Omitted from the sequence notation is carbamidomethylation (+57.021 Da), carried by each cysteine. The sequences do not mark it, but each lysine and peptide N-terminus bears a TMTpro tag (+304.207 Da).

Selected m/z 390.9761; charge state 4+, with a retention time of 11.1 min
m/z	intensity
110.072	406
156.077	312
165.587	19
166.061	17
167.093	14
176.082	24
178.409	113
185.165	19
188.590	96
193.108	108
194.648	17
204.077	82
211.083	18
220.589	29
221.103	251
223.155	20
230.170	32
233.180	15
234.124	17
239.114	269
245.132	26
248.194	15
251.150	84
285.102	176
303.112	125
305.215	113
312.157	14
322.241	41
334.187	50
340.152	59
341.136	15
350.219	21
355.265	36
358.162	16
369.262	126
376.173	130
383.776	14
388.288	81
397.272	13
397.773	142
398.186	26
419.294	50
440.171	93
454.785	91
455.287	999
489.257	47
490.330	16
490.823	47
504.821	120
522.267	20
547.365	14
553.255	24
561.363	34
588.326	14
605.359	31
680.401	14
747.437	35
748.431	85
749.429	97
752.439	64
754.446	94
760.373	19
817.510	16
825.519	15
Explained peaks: 156.077 = y1, 303.112 = y2, 440.171 = y3, 220.589 = y3++, 553.255 = y4, 369.262 = b1++, 397.773 = b2++, 455.287 = b3++, 504.821 = b4++, 561.363 = b5++, 239.114 = y2-CH4SO, 285.102 = y2-H2O, 376.173 = y3-CH4SO, 188.590 = y3-CH4SO++, 489.257 = y4-CH4SO, 588.326 = y5-CH4SO, 760.373 = y7-CH4SO, 223.155 = int LH-CO, 251.150 = int LH, 350.219 = int VLH, 398.186 = int LHM[+15.9949], 110.072 = imm H, 305.215 = intact tag
Candidate peptides:
1. KGDVLHM[+15.9949]H - 99%
Elemental formula: C56[13C]14H115N15[15N]4O18S
Mass error: +0.9 ppm
Backbone bonds with an ion: 7 of 7
Protein match: Peptidyl-prolyl cis-trans isomerase FKBP2 (FKBP2, P26885)
Measured neutral mass: 1559.875 Da
Residues the ladder does not order: none

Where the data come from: Biological source: Homo sapiens. Experimental condition: strain: HCT116; material: cell lysate; extract: soluble fraction after 48-58 °C heat gradient; multiplexed treatments: water control, O-acetyl-ADP-ribose, ADP-ribose, nicotinamide, NAD, AMP (1 mM each). The peptides come from proteins digested with trypsin. Note that the data were acquired on Orbitrap Fusion Lumos with HCD fragmentation.